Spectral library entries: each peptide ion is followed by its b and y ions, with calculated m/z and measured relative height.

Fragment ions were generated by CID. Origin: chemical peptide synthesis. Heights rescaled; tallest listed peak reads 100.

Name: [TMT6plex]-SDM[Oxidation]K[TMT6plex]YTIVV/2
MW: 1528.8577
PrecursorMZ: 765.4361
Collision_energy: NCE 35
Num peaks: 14
317.202 2 b1
431.286 1 y4
432.229 21 b2
468.765 2 b4++
550.297 6 b5++
579.265 2 b3
600.820 33 b6++
657.362 100 b7++
706.897 91 b8++
951.608 2 y6
1098.643 12 y7
1099.586 5 b5
1213.670 1 y8
1313.718 1 b7

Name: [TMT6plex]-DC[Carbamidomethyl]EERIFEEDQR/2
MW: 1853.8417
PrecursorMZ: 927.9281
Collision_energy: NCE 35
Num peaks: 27
303.178 32 y2
345.197 5 b1
418.204 8 y3
505.228 2 b2
547.247 13 y4
611.297 8 y9++
634.270 11 b3
654.808 2 b8++
676.290 5 y5
719.330 1 b9++
755.833 100 y11++
763.313 12 b4
776.843 18 b10++
823.358 4 y6
840.872 10 b11++
919.414 2 b5
936.442 5 y7
1032.498 2 b6
1092.543 7 y8
1179.567 2 b7
1221.586 7 y9
1308.609 16 b8
1350.628 1 y10
1437.652 12 b9
1510.659 6 y11
1552.679 85 b10
1680.737 7 b11

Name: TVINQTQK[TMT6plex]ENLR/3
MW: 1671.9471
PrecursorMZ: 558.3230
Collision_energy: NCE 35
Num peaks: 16
175.119 2 y1
201.123 7 b2
288.203 2 y2
314.207 2 b3
402.246 2 y3
428.250 2 b4
444.777 6 y5++
508.806 9 y6++
531.289 6 y4
571.840 1 b8++
623.359 9 y8++
636.361 2 b9++
680.381 37 y9++
693.383 2 b10++
736.923 100 y10++
749.925 4 b11++

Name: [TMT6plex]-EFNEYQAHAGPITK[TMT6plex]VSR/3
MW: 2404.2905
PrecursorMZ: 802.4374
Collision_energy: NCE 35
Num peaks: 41
262.151 3 y2
359.213 15 b1
361.219 3 y3
410.266 3 y5++
506.281 8 b2
515.335 7 y7++
543.845 14 y8++
579.364 16 y9++
620.324 14 b3
624.796 77 b8++
647.893 36 y10++
660.315 64 b9++
683.412 30 y11++
688.825 49 b10++
718.477 8 y4
737.352 7 b11++
747.441 12 y12++
749.367 61 b4
793.894 20 b12++
819.525 8 y5
828.973 39 y13++
844.418 3 b13++
893.494 5 y14++
912.430 22 b5
932.609 4 y6
950.516 11 y15++
1023.046 4 b14++
1024.050 24 y16++
1029.662 41 y7
1040.489 36 b6
1072.581 8 b15++
1086.683 100 y8
1111.526 86 b7
1116.097 22 b16++
1157.720 59 y9
1248.585 8 b8
1294.779 11 y10
1319.622 7 b9
1365.816 8 y11
1376.643 3 b10
1493.875 1 y12

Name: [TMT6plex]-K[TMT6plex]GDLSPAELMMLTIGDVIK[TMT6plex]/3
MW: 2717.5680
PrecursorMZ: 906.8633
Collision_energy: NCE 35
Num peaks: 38
376.276 19 y1
380.742 2 y5++
437.284 1 y6++
480.300 3 b5++
487.808 3 y7++
489.360 24 y2
564.345 3 b7++
587.428 6 b1
588.428 17 y3
609.870 1 y9++
628.866 17 b8++
644.450 4 b2
675.390 1 y10++
685.408 25 b9++
703.455 24 y4
731.932 3 y11++
750.928 57 b10++
759.477 18 b3
760.477 100 y5
816.449 62 b11++
831.972 8 y13++
872.561 7 b4
873.561 90 y6
880.499 1 y14++
924.015 26 y15++
959.593 1 b5
974.608 26 y7
980.557 11 y16++
1008.567 42 b15++
1066.081 39 b16++
1087.692 6 y8
1115.615 76 b17++
1172.157 65 b18++
1218.733 6 y9
1349.773 2 y10
1369.809 2 b9
1500.850 2 b10
1631.890 1 b11

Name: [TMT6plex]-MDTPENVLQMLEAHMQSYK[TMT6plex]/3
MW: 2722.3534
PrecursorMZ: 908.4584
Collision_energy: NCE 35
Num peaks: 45
313.689 2 y3++
361.211 5 b1
376.276 40 y1
377.718 7 y4++
443.239 5 y5++
476.238 31 b2
511.768 19 y6++
539.339 18 y2
547.287 9 y7++
577.285 24 b3
611.808 8 y8++
626.371 47 y3
668.350 11 y9++
674.338 3 b4
733.870 4 y10++
754.430 63 y4
797.900 3 y11++
803.381 16 b5
854.442 19 y12++
885.470 100 y5
917.424 35 b6
919.953 44 b14++
960.997 7 y14++
985.473 36 b15++
1016.492 46 b7
1022.529 57 y6
1025.519 5 y15++
1049.502 47 b16++
1074.045 13 y16++
1093.018 9 b17++
1093.566 35 y7
1124.569 29 y17++
1129.576 22 b8
1174.550 16 b18++
1182.082 9 y18++
1222.609 32 y8
1257.635 19 b9
1335.693 11 y9
1388.675 8 b10
1466.733 9 y10
1501.759 7 b11
1594.792 3 y11
1630.802 11 b12
1701.839 21 b13
1707.876 2 y12

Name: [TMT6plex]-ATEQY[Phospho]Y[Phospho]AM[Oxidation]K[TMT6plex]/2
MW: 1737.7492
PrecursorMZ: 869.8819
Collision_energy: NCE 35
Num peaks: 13
301.207 4 b1
376.276 6 y1
402.255 4 b2
523.311 1 y2
531.298 5 b3
659.356 2 b4
719.782 2 y8++
837.378 100 y4
1080.408 2 y5
1145.416 1 b6
1216.453 2 b7
1363.488 2 b8
1438.556 4 y8

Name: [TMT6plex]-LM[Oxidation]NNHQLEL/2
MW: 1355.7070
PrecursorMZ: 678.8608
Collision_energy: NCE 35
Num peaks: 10
428.221 4 b5++
492.250 40 b6++
502.287 2 y4
548.792 53 b7++
604.333 7 b3
613.313 100 b8++
639.346 6 y5
718.376 3 b4
855.434 11 b5
983.493 2 b6

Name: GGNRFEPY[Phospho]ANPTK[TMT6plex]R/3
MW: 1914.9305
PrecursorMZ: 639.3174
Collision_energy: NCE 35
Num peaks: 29
229.093 1 b3
266.635 3 b5++
317.216 2 y3++
331.156 2 b6++
365.742 30 y4++
379.683 11 b7++
385.194 12 b4
422.764 4 y5++
458.282 6 y6++
501.197 5 b8++
532.377 24 y2
536.716 11 b9++
579.797 40 y7++
593.737 14 b10++
628.323 100 y8++
633.424 15 y3
661.305 44 b6
692.788 3 b12++
730.477 7 y4
758.358 40 b7
766.379 18 y10++
844.520 4 y5
871.417 14 b13++
901.451 3 y12++
915.557 2 y6
1001.388 2 b8
1072.425 3 b9
1158.587 3 y7
1186.468 8 b10